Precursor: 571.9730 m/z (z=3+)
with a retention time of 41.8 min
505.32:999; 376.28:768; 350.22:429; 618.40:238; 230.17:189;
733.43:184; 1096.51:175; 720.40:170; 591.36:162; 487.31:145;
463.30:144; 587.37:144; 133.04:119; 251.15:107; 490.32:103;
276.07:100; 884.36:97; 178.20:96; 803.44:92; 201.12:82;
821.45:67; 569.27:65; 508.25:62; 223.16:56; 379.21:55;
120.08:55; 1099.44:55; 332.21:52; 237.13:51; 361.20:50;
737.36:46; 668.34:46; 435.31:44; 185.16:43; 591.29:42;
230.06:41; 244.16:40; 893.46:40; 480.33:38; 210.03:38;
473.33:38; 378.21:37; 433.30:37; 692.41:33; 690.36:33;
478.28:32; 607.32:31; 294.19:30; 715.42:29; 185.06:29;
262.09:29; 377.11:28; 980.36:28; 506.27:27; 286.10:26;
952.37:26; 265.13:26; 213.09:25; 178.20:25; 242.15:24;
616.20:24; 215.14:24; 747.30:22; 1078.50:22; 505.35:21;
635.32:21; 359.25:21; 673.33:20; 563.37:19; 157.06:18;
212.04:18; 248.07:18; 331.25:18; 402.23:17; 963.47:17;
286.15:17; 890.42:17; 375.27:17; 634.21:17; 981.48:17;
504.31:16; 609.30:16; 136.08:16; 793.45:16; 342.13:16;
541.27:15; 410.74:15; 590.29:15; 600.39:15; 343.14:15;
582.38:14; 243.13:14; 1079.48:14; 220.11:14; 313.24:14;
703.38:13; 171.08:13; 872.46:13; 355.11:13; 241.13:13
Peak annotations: 376.28 y1, 505.32 y2, 618.40 y3, 733.43 y4, 893.46 y5, 350.22 b3, 463.30 b4, 591.36 b5, 720.40 b6, 821.45 b7, 981.48 b8, 1096.51 b9, 359.25 y1-NH3, 487.31 y2-H2O, 244.16 y2-H2O^2+, 600.39 y3-H2O, 715.42 y4-H2O, 332.21 b3-H2O, 703.38 b6-NH3, 803.44 b7-H2O, 402.23 b7-H2O^2+, 963.47 b8-H2O, 1078.50 b9-H2O, 1079.48 b9-NH3, 185.16 a2, 435.31 a4, 563.37 a5, 692.41 a6, 793.45 a7, 215.14 int(LE-CO), 223.16 int(HL-CO), 237.13 int(VH), 242.15 int(LQ), 243.13 int(LE), 248.07 int(C(cam)D-CO), 251.15 int(HL), 262.09 int(TC(cam)), 276.07 int(C(cam)D), 377.11 int(TC(cam)D), 379.21 int(HLQ), 478.28 int(VHLQ), 508.25 int(HLQE), 133.04 immonium C(cam), 230.17 cleaved tag
Possible sequences:
* IVHLQETC(cam)DLEK(tmt), confident, 99%
Mods: carbamidomethylation on C8 and a TMT 6/10/11-plex tag on K12
Formula: C71[13C]4H125N18[15N]O24S
Monoisotopic mass: 1712.8970 Da
Precursor error: +0.1 ppm
Share of listed intensity explained: 73%
Cleavages seen: 9 of 11
Species: Mus musculus
Measured neutral mass: 1712.897 Da

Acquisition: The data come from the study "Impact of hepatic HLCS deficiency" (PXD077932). Organism: Mus musculus. Conditions of this sample: run type: fraction series; material: liver; genotype: Hlcs floxed; time: 24 h fasted; tmt mix: eGFP-injected control and iCre-injected Hlcs liver knockout; fraction: 19. The protein sample was treated with trypsin for digestion. Measured on Orbitrap Fusion Lumos (HCD).